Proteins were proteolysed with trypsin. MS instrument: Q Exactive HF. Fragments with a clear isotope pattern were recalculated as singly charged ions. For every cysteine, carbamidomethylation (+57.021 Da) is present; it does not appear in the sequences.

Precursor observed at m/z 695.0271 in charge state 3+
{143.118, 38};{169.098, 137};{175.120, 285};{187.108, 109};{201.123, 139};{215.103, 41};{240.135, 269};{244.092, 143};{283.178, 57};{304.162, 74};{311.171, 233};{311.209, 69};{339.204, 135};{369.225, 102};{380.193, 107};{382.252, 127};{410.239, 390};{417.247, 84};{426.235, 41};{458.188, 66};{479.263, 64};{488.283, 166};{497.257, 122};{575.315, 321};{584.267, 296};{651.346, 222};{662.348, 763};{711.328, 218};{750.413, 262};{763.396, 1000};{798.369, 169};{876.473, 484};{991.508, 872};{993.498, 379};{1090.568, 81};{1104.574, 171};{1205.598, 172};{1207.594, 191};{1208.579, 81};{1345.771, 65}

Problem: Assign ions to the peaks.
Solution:
175.120,y1
304.162,y2
417.247,y3
488.283,y4
575.315,y5
662.348,y6
763.396,y7
876.473,y8
991.508,y9
1090.568,y10
1205.598,y11
169.098,b2
240.135,b3
311.171,b4
410.239,b5
651.346,b8
750.413,b9
993.498,b11
1207.594,b13
479.263,b6-H2O
283.178,a4
187.108,internal VS
215.103,internal DV
244.092,internal QD
339.204,internal PAAV
426.235,internal PAAVS
458.188,internal QDVD

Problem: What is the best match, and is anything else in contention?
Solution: APAAVSPGVQDVDLTSSAIER, 0.99

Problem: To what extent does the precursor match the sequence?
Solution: +0.1 ppm, based on a calculated m/z of 695.0270.